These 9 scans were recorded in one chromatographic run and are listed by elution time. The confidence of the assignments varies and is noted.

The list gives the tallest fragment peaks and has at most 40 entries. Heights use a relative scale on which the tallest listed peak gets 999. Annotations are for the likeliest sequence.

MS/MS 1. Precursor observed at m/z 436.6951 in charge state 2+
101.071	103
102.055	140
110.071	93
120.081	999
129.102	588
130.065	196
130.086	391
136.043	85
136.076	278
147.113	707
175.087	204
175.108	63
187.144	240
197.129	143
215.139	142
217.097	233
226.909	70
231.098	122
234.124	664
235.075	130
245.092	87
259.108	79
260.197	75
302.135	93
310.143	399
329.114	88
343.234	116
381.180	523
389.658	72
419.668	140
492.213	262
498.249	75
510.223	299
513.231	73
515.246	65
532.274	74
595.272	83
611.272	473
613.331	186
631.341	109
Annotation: y1 = 147.11, y2 = 310.14, y3 = 381.18, y4 = 510.22, y5 = 611.27, b4 = 492.21, y1-18 = 129.10, y1-17 = 130.09, b2-17 = 245.09, a2 = 234.12, int. TE = 231.10, int. AM(diox) = 235.08, int. TEA = 302.14, immonium E = 102.06, immonium F = 120.08
Putative IDs: {"NFTEAM(diox)K": 0.90}
Precursor mass error: +1.2 ppm | Cleavages seen: 5 of 6

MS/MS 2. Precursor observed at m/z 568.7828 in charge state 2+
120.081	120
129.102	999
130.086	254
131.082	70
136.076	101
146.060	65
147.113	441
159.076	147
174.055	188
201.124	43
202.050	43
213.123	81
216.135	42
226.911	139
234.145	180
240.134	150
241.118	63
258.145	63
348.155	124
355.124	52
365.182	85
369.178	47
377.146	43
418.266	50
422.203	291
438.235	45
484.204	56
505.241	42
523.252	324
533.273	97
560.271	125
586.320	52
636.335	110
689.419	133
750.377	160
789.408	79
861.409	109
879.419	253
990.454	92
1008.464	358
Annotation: y1 = 147.11, y2 = 365.18, y3 = 422.20, y4 = 523.25, y5 = 636.34, y6 = 750.38, y7 = 879.42, y8 = 1008.46, b2 = 258.15, b8 = 990.45, y1-18 = 129.10, y1-17 = 130.09, y2-17 = 348.16, y4-18 = 505.24, y7-18 = 861.41, b2-18 = 240.13, b2-17 = 241.12, b3-18 = 369.18, b4-17 = 484.20, precursor-17^2+ = 560.27, int. TG-28 = 131.08, int. TG = 159.08, int. TGW(diox) = 377.15
Putative IDs: {"KEENLTGW(diox)K": 0.90}
Precursor mass error: +0.1 ppm | Cleavages seen: 8 of 8

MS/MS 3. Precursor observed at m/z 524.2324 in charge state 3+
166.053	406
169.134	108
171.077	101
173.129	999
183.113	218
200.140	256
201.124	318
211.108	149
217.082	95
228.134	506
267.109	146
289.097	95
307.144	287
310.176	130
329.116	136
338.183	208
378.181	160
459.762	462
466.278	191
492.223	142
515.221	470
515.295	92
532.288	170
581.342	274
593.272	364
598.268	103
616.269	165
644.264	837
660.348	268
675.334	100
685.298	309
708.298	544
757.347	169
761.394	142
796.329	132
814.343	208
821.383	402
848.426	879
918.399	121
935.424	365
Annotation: y2 = 310.18, y4 = 598.27, y5 = 685.30, y6 = 814.34, b4 = 515.22, b5 = 644.26, b6 = 757.35, y3-17^2+ = 211.11, y6-18 = 796.33, a5 = 616.27
Putative IDs: {"DRQN(deam)ELESC(cam)QYK": 0.65, "DRQ(deam)NELESC(cam)QYK": 0.35}
The peaks do not settle the modification site.

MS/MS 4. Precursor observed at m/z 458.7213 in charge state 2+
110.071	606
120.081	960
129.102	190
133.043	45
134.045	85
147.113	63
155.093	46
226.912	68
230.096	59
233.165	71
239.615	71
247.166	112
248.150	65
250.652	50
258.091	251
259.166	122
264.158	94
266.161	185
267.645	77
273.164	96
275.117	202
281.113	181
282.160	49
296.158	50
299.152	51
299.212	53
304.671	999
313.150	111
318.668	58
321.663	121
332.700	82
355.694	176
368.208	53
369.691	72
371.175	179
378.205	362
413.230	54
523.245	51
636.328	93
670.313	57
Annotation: y1 = 134.05, y2 = 281.11, b2 = 266.16, b4 = 523.25, b5 = 636.33, b5^2+ = 318.67, b2-18 = 248.15, int. PC(cam)L = 371.18, immonium H = 110.07, immonium F = 120.08, immonium C(cam) = 133.04
Putative IDs: {"HKPC(cam)LFD": 0.40, "anything else": 0.60}

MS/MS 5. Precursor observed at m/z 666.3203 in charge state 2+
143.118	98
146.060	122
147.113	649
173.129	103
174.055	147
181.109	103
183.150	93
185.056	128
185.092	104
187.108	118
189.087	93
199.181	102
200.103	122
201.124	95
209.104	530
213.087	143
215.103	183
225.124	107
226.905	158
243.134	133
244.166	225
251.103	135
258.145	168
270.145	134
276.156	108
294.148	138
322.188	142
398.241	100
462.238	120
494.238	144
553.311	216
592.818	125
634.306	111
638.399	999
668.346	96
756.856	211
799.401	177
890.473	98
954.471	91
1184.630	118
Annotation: y1 = 147.11, y2 = 294.15, y5 = 668.35, y8 = 954.47, b2 = 215.10, y8-64 = 890.47, a2 = 187.11
Putative IDs: {"VDYSAQAW(kyn)LM(ox)K": 0.85, "anything else": 0.15}
Precursor mass error: +2.5 ppm | Cleavages seen: 5 of 10

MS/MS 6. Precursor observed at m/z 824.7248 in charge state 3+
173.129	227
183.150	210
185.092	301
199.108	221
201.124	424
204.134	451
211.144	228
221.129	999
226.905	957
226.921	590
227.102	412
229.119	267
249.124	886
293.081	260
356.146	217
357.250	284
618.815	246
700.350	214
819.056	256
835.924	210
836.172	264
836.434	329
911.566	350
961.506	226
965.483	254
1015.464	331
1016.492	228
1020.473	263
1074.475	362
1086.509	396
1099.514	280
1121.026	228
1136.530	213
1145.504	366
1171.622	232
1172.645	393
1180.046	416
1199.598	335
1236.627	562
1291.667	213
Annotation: y2 = 204.13, y11 = 1074.48, y22^2+ = 1136.53, y23^2+ = 1180.05, b2 = 201.12, b9 = 1015.46, b10 = 1086.51, b11 = 1199.60, b19^2+ = 1020.47, b21^2+ = 1099.51, a2 = 173.13, precursor-17^3+ = 819.06
Putative IDs: {"ISELDDRADALQAGASQFEASAGK + a sodium ion in place of a proton (+21.982 Da) (site open)": 0.40, "anything else": 0.60}

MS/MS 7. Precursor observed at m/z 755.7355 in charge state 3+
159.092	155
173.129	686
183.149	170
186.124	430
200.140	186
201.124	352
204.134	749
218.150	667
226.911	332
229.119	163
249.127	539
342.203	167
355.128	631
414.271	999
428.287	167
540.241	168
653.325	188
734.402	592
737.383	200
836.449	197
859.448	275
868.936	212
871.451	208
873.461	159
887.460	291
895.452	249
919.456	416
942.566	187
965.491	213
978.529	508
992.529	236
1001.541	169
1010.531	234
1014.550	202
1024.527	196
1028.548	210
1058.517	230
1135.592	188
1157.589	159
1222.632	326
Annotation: no ion series assigned
Putative IDs: no reliable match

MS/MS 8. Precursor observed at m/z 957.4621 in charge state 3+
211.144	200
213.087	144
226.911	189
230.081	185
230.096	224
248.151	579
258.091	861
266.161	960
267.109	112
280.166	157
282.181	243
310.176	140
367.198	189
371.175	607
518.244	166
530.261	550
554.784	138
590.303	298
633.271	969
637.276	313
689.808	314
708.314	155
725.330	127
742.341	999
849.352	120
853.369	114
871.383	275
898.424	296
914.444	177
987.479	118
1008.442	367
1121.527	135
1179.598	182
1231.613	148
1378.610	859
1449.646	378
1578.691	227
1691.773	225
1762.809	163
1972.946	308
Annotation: y2 = 310.18, y3 = 367.20, y4 = 530.26, y6 = 742.34, y7 = 871.38, y8 = 1008.44, y9 = 1121.53, y11 = 1378.61, y11^2+ = 689.81, y12 = 1449.65, y12^2+ = 725.33, y13 = 1578.69, y14 = 1691.77, y15 = 1762.81, y17 = 1972.95, b2 = 266.16, b7 = 898.42, b9^2+ = 554.78, b10 = 1179.60, b10^2+ = 590.30, y7-18 = 853.37, b2-18 = 248.15, int. PL = 211.14, int. DP = 213.09, int. PC(cam)-28 = 230.10, int. PC(cam) = 258.09, int. HE = 267.11, int. PLA = 282.18, int. PC(cam)L = 371.18, int. PC(cam)LF = 518.24, int. PC(cam)LFD = 633.27, int. PC(cam)LHE = 637.28
Putative IDs: {"HKPC(cam)LFDPLALQ(deam)APC(cam)LHEPDYGYK": 0.99}
Precursor mass error: +2.7 ppm | Cleavages seen: 14 of 23

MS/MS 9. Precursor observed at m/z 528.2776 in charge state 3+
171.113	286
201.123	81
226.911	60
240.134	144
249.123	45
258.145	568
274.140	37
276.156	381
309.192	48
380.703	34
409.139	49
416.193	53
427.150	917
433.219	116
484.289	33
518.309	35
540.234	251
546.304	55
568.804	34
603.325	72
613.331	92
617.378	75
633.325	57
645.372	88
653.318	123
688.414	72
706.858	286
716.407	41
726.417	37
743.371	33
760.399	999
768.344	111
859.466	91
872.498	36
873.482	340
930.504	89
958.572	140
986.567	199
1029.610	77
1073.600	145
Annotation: y2 = 276.16, y3 = 427.15, y4 = 540.23, y5 = 653.32, y6 = 768.34, y9^2+ = 568.80, y10^2+ = 633.33, y11^2+ = 706.86, b2 = 171.11, b5 = 603.33, b6 = 716.41, b8 = 930.50, y2-18 = 258.15, y3-18 = 409.14, a6 = 688.41, int. FER = 433.22, int. RLVD = 484.29, int. FERL = 546.30
Putative IDs: {"AVFERLVDIIC(triox)EK": 0.90}
Precursor mass error: +2.4 ppm | Cleavages seen: 10 of 12

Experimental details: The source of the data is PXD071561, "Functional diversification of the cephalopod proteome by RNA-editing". Sample source (organism): Doryteuthis pealeii. Multi-protease digestion; acetyl-lysine, ADP-ribosylation remnant (snake venom phosphodiesterase) and ubiquitin remnant enrichments with matching abundance runs; LC-MS/MS on an Orbitrap Exploris 480. The digestion used trypsin. Instrument = Orbitrap Exploris 480; fragmentation = HCD.